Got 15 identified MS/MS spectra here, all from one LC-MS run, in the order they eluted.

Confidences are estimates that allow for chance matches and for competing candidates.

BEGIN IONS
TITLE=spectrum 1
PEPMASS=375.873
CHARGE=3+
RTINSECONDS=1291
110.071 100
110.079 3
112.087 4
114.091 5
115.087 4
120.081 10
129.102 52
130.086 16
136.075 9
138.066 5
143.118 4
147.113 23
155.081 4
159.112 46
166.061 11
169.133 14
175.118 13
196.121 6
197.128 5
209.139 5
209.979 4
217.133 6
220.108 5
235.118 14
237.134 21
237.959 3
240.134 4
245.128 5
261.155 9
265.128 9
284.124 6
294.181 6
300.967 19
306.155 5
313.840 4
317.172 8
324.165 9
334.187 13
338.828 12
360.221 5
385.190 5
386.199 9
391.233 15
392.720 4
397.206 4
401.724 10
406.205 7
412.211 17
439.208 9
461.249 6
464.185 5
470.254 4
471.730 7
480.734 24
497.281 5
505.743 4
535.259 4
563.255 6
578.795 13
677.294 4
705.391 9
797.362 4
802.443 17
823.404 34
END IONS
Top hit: SVHPGEKPFK [0.99]
Cleavages seen: 6 of 9 | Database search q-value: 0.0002 | Observed mass: 1124.597 Da
Labelled peaks: y1 (147.113); y2 (294.181); y3 (391.233); y3++ (196.121); y6 (705.391); y7 (802.443); y7++ (401.724); y8++ (470.254); y8+++ (313.840); b3 (324.165); y1-H2O (129.102); y1-NH3 (130.086); y7-H2O++ (392.720); y8-H2O++ (461.249); b3-H2O (306.155); a2 (159.112); internal-PGE (284.124); internal-VHP (334.187); Imm-H (110.071); Imm-F (120.081)

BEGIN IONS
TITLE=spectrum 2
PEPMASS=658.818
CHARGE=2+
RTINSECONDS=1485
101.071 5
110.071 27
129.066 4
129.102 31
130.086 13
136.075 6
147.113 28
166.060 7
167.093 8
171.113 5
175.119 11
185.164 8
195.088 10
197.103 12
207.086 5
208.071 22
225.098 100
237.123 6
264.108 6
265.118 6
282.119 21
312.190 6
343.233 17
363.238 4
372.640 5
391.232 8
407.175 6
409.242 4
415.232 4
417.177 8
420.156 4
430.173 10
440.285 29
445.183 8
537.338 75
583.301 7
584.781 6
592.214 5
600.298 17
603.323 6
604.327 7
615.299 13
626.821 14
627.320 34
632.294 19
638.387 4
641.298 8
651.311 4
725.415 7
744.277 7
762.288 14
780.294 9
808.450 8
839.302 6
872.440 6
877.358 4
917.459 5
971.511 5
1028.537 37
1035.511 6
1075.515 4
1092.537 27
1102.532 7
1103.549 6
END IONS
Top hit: SHGYM(+15.99)STPPPVK [0.99]
Cleavages seen: 10 of 11 | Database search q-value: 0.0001 | Observed mass: 1315.621 Da
Labelled peaks: y1 (147.113); y3 (343.233); y4 (440.285); y5 (537.338); y6 (638.387); y7 (725.415); y8 (872.440); y9 (1035.511); y10 (1092.537); y11++ (615.299); b2 (225.098); b3 (282.119); b4 (445.183); b5 (592.214); b7 (780.294); b8 (877.358); y1-H2O (129.102); y1-NH3 (130.086); y8-CH4SO (808.450); y9-CH4SO (971.511); y10-CH4SO (1028.537); y10-NH3 (1075.515); y11-CH4SO++ (583.301); b2-H2O (207.086); b3-H2O (264.108); b7-H2O (762.288); b8-H2O++ (430.173); a2 (197.103); p-CH4SO++ (626.821); internal-HG-CO (167.093); internal-HG (195.088); internal-PPPV (391.232); Imm-H (110.071); Imm-Y (136.075)

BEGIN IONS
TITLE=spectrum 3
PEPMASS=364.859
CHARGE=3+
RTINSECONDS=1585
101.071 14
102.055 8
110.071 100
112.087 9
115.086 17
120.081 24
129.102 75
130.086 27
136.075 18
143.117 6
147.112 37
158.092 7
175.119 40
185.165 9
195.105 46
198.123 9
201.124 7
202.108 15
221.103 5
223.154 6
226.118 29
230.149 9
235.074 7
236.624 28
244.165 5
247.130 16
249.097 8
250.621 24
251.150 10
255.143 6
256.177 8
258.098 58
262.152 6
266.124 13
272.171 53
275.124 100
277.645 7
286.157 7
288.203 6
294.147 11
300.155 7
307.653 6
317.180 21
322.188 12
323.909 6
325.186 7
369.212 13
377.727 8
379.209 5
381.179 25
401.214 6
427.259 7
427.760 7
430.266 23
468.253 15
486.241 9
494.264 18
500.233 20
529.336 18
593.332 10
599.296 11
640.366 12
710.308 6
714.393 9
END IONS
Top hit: HHPQVLSM(+15.99)K [0.99]
Cleavages seen: 6 of 8 | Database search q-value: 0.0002 | Observed mass: 1091.555 Da
Labelled peaks: y1 (147.112); y2 (294.147); y3 (381.179); y4 (494.264); y5 (593.332); b2 (275.124); b4 (500.233); b4++ (250.621); b5++ (300.155); y1-H2O (129.102); y1-NH3 (130.086); y2-CH4SO (230.149); y3-CH4SO (317.180); y4-CH4SO (430.266); y5-CH4SO (529.336); y7-NH3++ (401.214); a2 (247.130); internal-PQV (325.186); Imm-Q (101.071); Imm-H (110.071)

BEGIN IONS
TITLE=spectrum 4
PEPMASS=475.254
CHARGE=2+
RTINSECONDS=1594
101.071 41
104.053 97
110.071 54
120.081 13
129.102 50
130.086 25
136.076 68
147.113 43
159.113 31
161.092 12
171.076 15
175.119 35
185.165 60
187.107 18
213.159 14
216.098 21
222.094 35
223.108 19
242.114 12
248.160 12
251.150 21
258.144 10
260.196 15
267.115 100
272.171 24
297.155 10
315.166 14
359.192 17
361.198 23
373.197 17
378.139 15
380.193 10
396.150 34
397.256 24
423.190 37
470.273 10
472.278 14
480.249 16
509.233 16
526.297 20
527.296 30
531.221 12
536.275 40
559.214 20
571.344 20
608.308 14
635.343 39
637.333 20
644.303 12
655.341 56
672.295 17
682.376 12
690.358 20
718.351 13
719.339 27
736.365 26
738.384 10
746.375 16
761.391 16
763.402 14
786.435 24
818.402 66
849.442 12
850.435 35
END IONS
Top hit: VSQVIM(+15.99)EK [0.99]
Cleavages seen: 6 of 7 | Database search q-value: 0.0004 | Observed mass: 948.493 Da
Labelled peaks: y1 (147.113); y3 (423.190); y4 (536.275); y5 (635.343); y6 (763.402); y7 (850.435); b2 (187.107); b3 (315.166); y1-H2O (129.102); y1-NH3 (130.086); y2-H2O (258.144); y3-CH4SO (359.192); y4-CH4SO (472.278); y5-CH4SO (571.344); y6-NH3 (746.375); y6-H2O++ (373.197); y7-CH4SO (786.435); b3-H2O (297.155); a2 (159.113); Imm-Q (101.071); Imm-M (104.053)

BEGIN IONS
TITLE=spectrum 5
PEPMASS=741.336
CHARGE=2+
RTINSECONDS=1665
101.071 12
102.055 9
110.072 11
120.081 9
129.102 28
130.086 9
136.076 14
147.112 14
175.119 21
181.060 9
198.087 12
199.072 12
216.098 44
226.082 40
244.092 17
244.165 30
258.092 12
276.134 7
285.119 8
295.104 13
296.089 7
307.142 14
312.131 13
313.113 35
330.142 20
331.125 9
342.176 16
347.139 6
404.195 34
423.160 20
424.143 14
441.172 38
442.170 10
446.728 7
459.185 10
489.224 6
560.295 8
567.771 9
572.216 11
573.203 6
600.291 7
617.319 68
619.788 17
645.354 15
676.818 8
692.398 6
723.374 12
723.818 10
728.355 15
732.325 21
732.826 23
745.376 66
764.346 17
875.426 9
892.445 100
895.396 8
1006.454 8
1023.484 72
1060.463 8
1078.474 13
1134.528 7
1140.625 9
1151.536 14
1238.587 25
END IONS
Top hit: ENSQMFQGRPC(+57.02)K [0.99]
Cleavages seen: 11 of 11 | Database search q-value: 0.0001 | Observed mass: 1480.657 Da
Labelled peaks: y1 (147.112); y2 (307.142); y3 (404.195); y4 (560.295); y5 (617.319); y6 (745.376); y7 (892.445); y7++ (446.728); y8 (1023.484); y9 (1151.536); y10 (1238.587); y10++ (619.788); y11++ (676.818); b2 (244.092); b3 (331.125); b4 (459.185); b9 (1078.474); y1-H2O (129.102); y1-NH3 (130.086); y5-NH3 (600.291); y6-NH3 (728.355); y7-NH3 (875.426); y8-NH3 (1006.454); y9-NH3 (1134.528); b2-H2O (226.082); b3-H2O (313.113); b4-H2O (441.172); b5-H2O (572.216); b5-NH3 (573.203); b9-H2O (1060.463); a1 (102.055); a2 (216.098); p-H2O++ (732.325); p-NH3++ (732.826); internal-PC(+57.02) (258.092); internal-FQ (276.134); internal-NSQ-H2O (312.131); internal-NSQ (330.142); internal-SQM (347.139); Imm-Q (101.071); Imm-F (120.081)

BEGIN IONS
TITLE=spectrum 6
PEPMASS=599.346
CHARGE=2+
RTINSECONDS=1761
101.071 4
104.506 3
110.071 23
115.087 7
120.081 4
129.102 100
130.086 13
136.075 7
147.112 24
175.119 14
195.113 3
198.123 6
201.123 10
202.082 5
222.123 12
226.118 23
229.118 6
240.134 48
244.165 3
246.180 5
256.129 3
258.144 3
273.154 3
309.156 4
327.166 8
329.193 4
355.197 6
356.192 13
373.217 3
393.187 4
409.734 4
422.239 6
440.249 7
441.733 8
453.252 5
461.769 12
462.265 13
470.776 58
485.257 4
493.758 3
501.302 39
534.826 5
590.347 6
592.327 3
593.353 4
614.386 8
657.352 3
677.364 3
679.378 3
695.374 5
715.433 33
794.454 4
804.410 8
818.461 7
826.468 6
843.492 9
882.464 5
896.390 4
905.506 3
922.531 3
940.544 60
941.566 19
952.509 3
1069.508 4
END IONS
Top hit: EKPQTLPSAVK [0.99]
Cleavages seen: 8 of 10 | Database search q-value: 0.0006 | Observed mass: 1196.677 Da
Labelled peaks: y1 (147.112); y2 (246.180); y5 (501.302); y6 (614.386); y7 (715.433); y8 (843.492); y9 (940.544); y9++ (470.776); y10++ (534.826); b2 (258.144); b3 (355.197); b9 (952.509); y1-H2O (129.102); y1-NH3 (130.086); y8-NH3 (826.468); y9-H2O (922.531); y9-H2O++ (461.769); y9-NH3++ (462.265); b2-H2O (240.134); b6-H2O (679.378); internal-PQ-CO (198.123); internal-PQ (226.118); internal-PSA (256.129); internal-PQT-H2O (309.156); internal-PQT (327.166); internal-PQTL (440.249); Imm-Q (101.071)

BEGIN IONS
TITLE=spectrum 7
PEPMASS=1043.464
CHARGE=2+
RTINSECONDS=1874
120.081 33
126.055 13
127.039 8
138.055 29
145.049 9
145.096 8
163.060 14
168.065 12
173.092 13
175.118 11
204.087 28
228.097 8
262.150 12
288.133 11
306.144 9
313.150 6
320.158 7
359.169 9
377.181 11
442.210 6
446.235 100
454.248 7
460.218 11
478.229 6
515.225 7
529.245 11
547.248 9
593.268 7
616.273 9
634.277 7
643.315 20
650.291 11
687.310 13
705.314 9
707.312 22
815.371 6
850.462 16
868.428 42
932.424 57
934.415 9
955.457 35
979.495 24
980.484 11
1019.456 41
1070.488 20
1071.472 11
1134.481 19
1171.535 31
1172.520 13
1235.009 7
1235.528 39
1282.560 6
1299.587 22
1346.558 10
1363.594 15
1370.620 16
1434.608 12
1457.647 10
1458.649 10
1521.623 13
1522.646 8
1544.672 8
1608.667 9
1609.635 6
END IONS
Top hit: TAFGTSSAQTDSPQGGM(+15.99)PSSR [0.99]
Cleavages seen: 15 of 20 | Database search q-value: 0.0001 | Observed mass: 2084.913 Da
Labelled peaks: y1 (175.118); y2 (262.150); y4 (446.235); y5 (593.268); y6 (650.291); y7 (707.312); y9 (932.424); y10 (1019.456); y11 (1134.481); y12 (1235.528); y13 (1363.594); b2 (173.092); b3 (320.158); b4 (377.181); b5 (478.229); y7-CH4SO (643.315); y9-CH4SO (868.428); y10-CH4SO (955.457); y11-CH4SO (1070.488); y12-CH4SO (1171.535); y13-CH4SO (1299.587); y13-NH3 (1346.558); y14-CH4SO (1370.620); b4-H2O (359.169); b5-H2O (460.218); b6-H2O (547.248); b7-H2O (634.277); b8-H2O (705.314); b10-H2O (934.415); a2 (145.096); internal-FGT-H2O (288.133); internal-FGT (306.144); internal-SPQ (313.150); Imm-F (120.081)

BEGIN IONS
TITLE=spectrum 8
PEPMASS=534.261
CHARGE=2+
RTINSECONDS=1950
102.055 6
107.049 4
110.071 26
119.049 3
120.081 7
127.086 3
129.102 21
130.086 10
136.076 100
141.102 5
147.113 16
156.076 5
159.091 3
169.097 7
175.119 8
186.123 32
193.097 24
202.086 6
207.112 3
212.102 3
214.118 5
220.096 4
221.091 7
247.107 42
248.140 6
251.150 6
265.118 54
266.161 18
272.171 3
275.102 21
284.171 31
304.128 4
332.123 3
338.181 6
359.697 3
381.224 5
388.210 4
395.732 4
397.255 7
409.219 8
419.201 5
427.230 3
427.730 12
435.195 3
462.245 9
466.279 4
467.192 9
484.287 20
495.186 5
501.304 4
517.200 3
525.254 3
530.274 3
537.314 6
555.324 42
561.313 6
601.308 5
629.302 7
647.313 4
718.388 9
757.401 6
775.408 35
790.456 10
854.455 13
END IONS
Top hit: EYGYASLHK [0.99]
Cleavages seen: 7 of 8 | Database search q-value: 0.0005 | Observed mass: 1066.507 Da
Labelled peaks: y1 (147.113); y2 (284.171); y3 (397.255); y4 (484.287); y5 (555.324); y6 (718.388); y6++ (359.697); y7 (775.408); y7++ (388.210); y1-H2O (129.102); y1-NH3 (130.086); y2-H2O (266.161); y4-H2O (466.279); y5-H2O (537.314); y7-H2O (757.401); b2-H2O (275.102); b3-H2O (332.123); b4-H2O (495.186); a1 (102.055); a2 (265.118); p-H2O++ (525.254); internal-YG-CO (193.097); internal-YG (221.091); internal-LH (251.150); internal-SLH (338.181); internal-ASLH (409.219); Imm-H (110.071); Imm-Y (136.076)

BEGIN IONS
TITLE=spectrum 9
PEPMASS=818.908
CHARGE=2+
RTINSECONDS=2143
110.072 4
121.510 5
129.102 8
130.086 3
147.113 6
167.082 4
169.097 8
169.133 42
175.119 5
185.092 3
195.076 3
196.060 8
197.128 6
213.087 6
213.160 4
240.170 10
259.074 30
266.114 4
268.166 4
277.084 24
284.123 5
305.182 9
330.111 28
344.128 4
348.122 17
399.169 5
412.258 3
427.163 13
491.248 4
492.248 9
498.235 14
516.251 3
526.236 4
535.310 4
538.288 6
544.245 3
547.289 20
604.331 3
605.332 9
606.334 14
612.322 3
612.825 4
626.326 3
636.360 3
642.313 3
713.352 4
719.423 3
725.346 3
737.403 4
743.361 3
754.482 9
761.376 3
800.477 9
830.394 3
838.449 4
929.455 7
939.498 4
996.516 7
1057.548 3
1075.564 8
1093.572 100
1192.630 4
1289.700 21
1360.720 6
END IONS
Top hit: EM(+15.99)APVPGTTTTTTSVK [0.99]
Cleavages seen: 11 of 15 | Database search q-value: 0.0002 | Observed mass: 1635.801 Da
Labelled peaks: y1 (147.113); y5 (535.310); y6 (636.360); y7 (737.403); y8 (838.449); y9 (939.498); y10 (996.516); y11 (1093.572); y11++ (547.289); y12 (1192.630); y13 (1289.700); y14 (1360.720); b2 (277.084); b3 (348.122); b5 (544.245); y1-H2O (129.102); y1-NH3 (130.086); y11-H2O (1075.564); y11-H2O++ (538.288); b2-CH4SO (213.087); b2-H2O (259.074); b3-CH4SO (284.123); b3-H2O (330.111); b4-H2O (427.163); b5-H2O (526.236); a5 (516.251); internal-AP (169.097); internal-PV-CO (169.133); internal-PV (197.128); internal-APV (268.166)

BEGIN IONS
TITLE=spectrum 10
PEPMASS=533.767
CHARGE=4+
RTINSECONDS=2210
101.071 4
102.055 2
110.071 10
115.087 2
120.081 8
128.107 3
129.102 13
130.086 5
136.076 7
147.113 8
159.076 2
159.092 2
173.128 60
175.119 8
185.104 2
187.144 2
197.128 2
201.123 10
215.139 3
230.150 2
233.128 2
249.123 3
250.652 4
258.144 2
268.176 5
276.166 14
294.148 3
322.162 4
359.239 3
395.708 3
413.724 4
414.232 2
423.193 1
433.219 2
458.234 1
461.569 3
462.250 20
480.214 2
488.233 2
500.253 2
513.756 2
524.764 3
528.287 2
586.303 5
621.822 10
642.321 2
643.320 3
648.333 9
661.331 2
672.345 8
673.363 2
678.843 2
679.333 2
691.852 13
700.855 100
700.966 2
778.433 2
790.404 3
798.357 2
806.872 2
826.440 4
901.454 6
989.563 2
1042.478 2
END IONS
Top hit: KRPYDSDNLQHEELLM(+15.99)K [0.90]
Cleavages seen: 4 of 16 | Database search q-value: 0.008 | Observed mass: 2131.039 Da
Labelled peaks: y1 (147.113); y2 (294.148); y7++ (458.234); b13++ (806.872); y1-H2O (129.102); y1-NH3 (130.086); y2-CH4SO (230.150); y8-NH3++ (513.756); b2-NH3 (268.176); b4-NH3 (528.287); b5-NH3 (643.320); b5-NH3++ (322.162); b7-NH3++ (423.193); b8-NH3++ (480.214); b13-NH3++ (798.357); Imm-Q (101.071); Imm-E (102.055); Imm-H (110.071); Imm-Y (136.076)

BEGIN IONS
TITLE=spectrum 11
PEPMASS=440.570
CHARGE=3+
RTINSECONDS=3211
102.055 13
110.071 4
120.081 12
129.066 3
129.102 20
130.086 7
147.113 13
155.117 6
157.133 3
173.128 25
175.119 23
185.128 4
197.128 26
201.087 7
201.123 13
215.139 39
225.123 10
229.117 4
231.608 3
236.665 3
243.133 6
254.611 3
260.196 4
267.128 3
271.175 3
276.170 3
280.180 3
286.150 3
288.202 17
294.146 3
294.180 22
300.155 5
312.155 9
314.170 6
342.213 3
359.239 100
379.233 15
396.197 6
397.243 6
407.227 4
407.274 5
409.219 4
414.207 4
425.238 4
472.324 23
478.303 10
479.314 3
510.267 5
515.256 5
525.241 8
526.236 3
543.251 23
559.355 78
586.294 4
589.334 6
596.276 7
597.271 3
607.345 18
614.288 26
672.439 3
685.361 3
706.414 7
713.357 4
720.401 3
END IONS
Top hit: ERQEAVEALFK [0.99]
Cleavages seen: 8 of 10 | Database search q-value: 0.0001 | Observed mass: 1318.688 Da
Labelled peaks: y1 (147.113); y2 (294.180); y4 (478.303); y5 (607.345); y6 (706.414); b2 (286.150); b3 (414.207); b4 (543.251); b5 (614.288); b6 (713.357); y1-H2O (129.102); y1-NH3 (130.086); y2-H2O (276.170); y5-H2O (589.334); b3-H2O (396.197); b4-H2O (525.241); b5-H2O (596.276); a1 (102.055); a4 (515.256); a5 (586.294); a6 (685.361); internal-EAV (300.155); internal-EAL (314.170); Imm-F (120.081)

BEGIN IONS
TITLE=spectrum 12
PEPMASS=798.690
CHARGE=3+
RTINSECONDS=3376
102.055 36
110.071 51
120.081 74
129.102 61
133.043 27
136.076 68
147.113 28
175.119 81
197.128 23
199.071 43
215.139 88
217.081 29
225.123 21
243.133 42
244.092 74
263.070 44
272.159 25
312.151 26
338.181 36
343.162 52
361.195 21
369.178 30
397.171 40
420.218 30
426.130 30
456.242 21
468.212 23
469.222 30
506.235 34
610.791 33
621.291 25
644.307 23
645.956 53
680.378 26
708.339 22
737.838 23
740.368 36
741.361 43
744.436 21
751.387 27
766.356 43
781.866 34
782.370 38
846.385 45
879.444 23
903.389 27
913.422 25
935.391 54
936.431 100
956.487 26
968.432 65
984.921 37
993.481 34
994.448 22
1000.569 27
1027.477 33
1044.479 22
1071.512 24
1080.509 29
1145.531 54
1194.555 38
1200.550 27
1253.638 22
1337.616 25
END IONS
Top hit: ELSEPM(+15.99)EFQYLPDTDDRHR [0.90]
Cleavages seen: 8 of 18 | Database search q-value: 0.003 | Observed mass: 2393.048 Da
Labelled peaks: y1 (175.119); y8++ (506.235); y10++ (644.307); y11++ (708.339); y12++ (781.866); y13++ (846.385); y15++ (968.432); b2 (243.133); y8-NH3 (994.448); y15-CH4SO++ (936.431); b2-H2O (225.123); b3-H2O (312.151); a1 (102.055); a2 (215.139); Imm-H (110.071); Imm-F (120.081); Imm-Y (136.076); y12++ isotope (782.370)

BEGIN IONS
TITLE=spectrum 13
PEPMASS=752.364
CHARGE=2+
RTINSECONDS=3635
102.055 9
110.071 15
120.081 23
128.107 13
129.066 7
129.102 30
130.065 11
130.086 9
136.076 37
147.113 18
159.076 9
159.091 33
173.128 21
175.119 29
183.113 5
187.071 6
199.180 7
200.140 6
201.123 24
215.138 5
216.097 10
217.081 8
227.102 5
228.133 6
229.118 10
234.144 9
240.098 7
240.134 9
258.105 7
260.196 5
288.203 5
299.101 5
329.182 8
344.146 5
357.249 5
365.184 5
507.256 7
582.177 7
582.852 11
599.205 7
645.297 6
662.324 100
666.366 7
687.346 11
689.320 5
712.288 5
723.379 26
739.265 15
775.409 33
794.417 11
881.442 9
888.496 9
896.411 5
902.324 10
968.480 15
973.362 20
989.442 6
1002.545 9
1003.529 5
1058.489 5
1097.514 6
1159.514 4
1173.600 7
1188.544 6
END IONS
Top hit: TDNGNNLLPFQDR [0.99]
Cleavages seen: 7 of 12 | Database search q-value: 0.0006 | Observed mass: 1502.713 Da
Labelled peaks: y1 (175.119); y5 (662.324); y6 (775.409); y7 (888.496); y8 (1002.545); y10 (1173.600); b2 (217.081); y5-NH3 (645.297); b6-NH3 (599.205); b7-NH3 (712.288); Imm-F (120.081)

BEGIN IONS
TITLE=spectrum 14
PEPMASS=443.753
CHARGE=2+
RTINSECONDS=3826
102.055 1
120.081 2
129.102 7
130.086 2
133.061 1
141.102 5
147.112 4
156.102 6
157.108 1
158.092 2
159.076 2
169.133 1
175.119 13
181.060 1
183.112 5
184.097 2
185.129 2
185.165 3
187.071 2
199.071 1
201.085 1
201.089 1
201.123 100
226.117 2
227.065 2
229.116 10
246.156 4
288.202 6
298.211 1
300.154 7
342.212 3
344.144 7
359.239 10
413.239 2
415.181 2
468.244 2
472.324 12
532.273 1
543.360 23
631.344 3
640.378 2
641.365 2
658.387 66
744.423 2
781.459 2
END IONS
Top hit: DIDALLAR [0.99]
Cleavages seen: 6 of 7 | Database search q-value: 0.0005 | Observed mass: 885.491 Da
Labelled peaks: y1 (175.119); y2 (246.156); y3 (359.239); y4 (472.324); y5 (543.360); y6 (658.387); b2 (229.116); b3 (344.144); b4 (415.181); y1-H2O (157.108); y1-NH3 (158.092); y3-NH3 (342.212); y6-H2O (640.378); y6-NH3 (641.365); a2 (201.123); internal-DA-CO (159.076); internal-AL (185.129); internal-DA (187.071); internal-ALL (298.211); internal-IDA (300.154); internal-IDAL (413.239)

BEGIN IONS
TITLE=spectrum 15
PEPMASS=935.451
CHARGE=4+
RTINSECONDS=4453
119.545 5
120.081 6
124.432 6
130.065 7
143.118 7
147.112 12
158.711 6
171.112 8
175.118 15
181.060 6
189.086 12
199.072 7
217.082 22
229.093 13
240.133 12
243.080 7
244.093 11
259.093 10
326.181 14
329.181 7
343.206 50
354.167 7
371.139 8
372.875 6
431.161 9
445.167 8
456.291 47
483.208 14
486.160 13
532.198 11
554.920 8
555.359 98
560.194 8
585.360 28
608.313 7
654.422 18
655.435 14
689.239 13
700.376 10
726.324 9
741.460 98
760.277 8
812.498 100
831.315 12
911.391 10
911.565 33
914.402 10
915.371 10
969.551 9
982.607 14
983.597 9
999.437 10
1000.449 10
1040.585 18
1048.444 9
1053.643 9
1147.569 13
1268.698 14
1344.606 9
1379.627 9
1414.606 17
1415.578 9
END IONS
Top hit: SENNSSNSDIVHVEKEEVPEGM(+15.99)EEAAVASVVLPAR [0.90]
Cleavages seen: 13 of 34 | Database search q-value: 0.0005 | Observed mass: 3737.775 Da
Labelled peaks: y1 (175.118); y3 (343.206); y4 (456.291); y5 (555.359); y6 (654.422); y7 (741.460); y8 (812.498); y9 (911.565); y10 (982.607); y11 (1053.643); b2 (217.082); b4 (445.167); b5 (532.198); b26++ (1414.606); y3-NH3 (326.181); b2-H2O (199.072); a2 (189.086); internal-AV-CO (143.118); internal-AV (171.112); internal-NN (229.093); internal-EN (244.093); internal-EE (259.093); internal-AVAS (329.181); internal-PEGM(+15.99) (431.161); internal-PEGM(+15.99)EE (689.239)

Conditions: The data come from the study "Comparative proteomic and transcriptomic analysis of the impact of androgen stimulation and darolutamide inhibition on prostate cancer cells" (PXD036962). The sample material stems from Homo sapiens. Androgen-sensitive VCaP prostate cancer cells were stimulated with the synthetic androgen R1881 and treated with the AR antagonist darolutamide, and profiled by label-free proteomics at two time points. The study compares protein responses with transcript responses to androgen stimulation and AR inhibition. VCaP cells lysed in 5% SDS, trypsin digestion (S-trap), high-pH reverse phase fractionation into 6 fractions, 2 h nanoLC-MS/MS on Q Exactive Plus, label-free quantification with MaxQuant. Experimental condition: strain: VCaP; material: prostate cancer cell line. Proteins were subjected to digestion with trypsin. The measurements used Q Exactive Plus as the mass spectrometer and HCD for fragmentation.